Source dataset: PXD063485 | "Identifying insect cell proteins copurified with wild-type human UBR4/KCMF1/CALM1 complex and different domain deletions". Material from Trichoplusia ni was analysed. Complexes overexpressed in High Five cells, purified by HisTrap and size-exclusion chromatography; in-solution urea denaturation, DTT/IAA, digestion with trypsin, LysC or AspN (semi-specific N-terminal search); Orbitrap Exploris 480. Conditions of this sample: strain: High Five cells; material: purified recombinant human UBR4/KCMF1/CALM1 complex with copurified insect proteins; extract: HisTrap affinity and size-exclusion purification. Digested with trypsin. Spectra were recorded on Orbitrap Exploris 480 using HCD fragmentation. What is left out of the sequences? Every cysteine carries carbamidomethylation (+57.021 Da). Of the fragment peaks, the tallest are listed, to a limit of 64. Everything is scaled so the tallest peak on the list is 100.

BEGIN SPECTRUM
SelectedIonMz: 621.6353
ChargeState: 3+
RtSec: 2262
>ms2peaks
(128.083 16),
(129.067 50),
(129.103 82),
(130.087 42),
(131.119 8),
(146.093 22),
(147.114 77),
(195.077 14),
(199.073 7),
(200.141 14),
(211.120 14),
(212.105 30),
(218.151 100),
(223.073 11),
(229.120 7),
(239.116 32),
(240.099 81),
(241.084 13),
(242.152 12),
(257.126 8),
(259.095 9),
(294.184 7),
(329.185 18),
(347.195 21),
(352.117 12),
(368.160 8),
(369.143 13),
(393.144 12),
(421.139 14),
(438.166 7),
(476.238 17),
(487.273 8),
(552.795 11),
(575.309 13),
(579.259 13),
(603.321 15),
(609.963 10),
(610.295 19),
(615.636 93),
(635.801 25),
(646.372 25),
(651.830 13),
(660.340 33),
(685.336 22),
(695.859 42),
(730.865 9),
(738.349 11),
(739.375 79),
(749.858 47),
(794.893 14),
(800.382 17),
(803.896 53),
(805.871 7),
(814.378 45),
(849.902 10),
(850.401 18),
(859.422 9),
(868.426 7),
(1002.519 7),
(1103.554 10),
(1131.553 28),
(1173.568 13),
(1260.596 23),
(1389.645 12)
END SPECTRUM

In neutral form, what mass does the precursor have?
1861.884 Da, from (m/z − 1.00728) × 3.

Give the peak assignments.
129.103 [y1-H2O], 130.087 [y1-NH3], 147.114 [y1], 200.141 [y2-H2O], 218.151 [y2], 229.120 [internal VE], 239.116 [b2-H2O], 240.099 [b2-NH3], 241.084 [internal EE-H2O], 257.126 [b2], 259.095 [internal EE], 329.185 [y3-H2O], 347.195 [y3], 368.160 [b3-H2O], 369.143 [b3-NH3], 476.238 [y4], 487.273 [y8++], 552.795 [y9++], 575.309 [y5], 579.259 [b10-H2O++], 603.321 [y10++], 615.636 [p-H2O+++], 635.801 [b11-H2O++], 651.830 [y11-NH3++], 660.340 [y11++], 685.336 [b12-H2O++], 695.859 [y12++], 730.865 [y13-NH3++], 739.375 [y13++], 749.858 [b13-H2O++], 794.893 [y14-H2O++], 803.896 [y14++], 814.378 [b14-H2O++], 849.902 [b15-H2O++], 850.401 [b15-H2O++ isotope]

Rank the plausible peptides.
QQESANTMRELVEEAK (near certain, 99%)

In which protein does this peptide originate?
Kinesin-like protein KIF20B isoform X1 (LOC113499871, A0A7E5W7P1), residues 507 to 522.

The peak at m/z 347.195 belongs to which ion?
m/z 347.195 represents y3, namely the last 3 residues (EAK), charge 1+.

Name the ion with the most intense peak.
What appears at m/z 218.151 is y2, namely the last 2 residues (AK), charge 1+.

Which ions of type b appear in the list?
b2.